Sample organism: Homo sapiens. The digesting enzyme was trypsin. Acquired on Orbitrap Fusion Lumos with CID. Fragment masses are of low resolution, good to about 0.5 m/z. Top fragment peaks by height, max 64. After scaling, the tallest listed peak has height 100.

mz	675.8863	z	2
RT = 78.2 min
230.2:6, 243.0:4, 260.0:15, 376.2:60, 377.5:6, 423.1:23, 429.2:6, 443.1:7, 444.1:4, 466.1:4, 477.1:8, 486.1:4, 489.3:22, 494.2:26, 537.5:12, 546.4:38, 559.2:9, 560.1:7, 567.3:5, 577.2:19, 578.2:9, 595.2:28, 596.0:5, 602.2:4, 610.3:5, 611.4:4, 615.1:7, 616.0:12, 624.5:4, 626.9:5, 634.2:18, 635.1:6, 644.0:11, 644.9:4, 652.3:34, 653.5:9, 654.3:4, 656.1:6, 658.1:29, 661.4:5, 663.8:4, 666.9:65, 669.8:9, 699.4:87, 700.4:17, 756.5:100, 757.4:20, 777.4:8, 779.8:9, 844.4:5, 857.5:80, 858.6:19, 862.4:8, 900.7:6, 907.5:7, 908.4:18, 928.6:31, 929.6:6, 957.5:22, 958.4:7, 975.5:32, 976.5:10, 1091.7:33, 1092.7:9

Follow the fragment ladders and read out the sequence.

Neutral mass 1349.758 Da (precursor m/z 675.8863, 2+).

Reading from the C-terminal end, the y series starts at water plus a proton (19.018):
y1 376.2: +357.2 = K(+229.16)
y2 489.3: +113.1 = L/I
y4 699.4: +210.1 = possibly L/I + P (order not shown)
y5 756.5: +57.1 = G
y6 857.5: +101.0 = T
y7 928.6: +71.1 = A
y8 1091.7: +163.1 = Y
MH+ - last y ion: 259.1 = possibly C(+57.02) + V, or M + Q (order not shown)

Start at 1.007 (a proton) and follow the b series from the N-terminus:
b2 260.0: +259.0 = possibly C(+57.02) + V, or M + Q (order not shown)
b3 423.1: +163.1 = Y
b4 494.2: +71.1 = A
b5 595.2: +101.0 = T
b6 652.3: +57.1 = G
b8 862.4: +210.1 = possibly L/I + P (order not shown)
b9 975.5: +113.1 = L/I
Mass difference, last b ion to MH+ minus H2O: 357.3 = K(+229.16)

Result: [gap 259.0]YATG[gap 210.1]LK[+229.1629], incomplete where a mass is shown. Read L as L or I.

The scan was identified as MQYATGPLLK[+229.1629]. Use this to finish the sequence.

259.0 Da is MQ, whose residues add up to 259.099.
210.1 Da is PL, whose residues add up to 210.137.
Its calculated mass is 1349.758 Da, and the precursor gives 1349.758.

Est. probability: 0.99
Annotation:
  376.2 y1
  489.3 y2
  699.4 y4
  756.5 y5
  857.5 y6
  429.2 y6^2+
  928.6 y7
  1091.7 y8
  546.4 y8^2+
  260.0 b2
  423.1 b3
  494.2 b4
  595.2 b5
  652.3 b6
  862.4 b8
  975.5 b9
  537.5 y8-H2O^2+
  243.0 b2-NH3
  477.1 b4-NH3
  577.2 b5-H2O
  634.2 b6-H2O
  844.4 b8-H2O
  957.5 b9-H2O
  567.3 a5
  666.9 precursor-H2O^2+
  596.0 b5 iso1
  653.5 b6 iso1
  700.4 y4 iso1
  757.4 y5 iso1
  858.6 y6 iso1
  929.6 y7 iso1
  976.5 b9 iso1
  1092.7 y8 iso1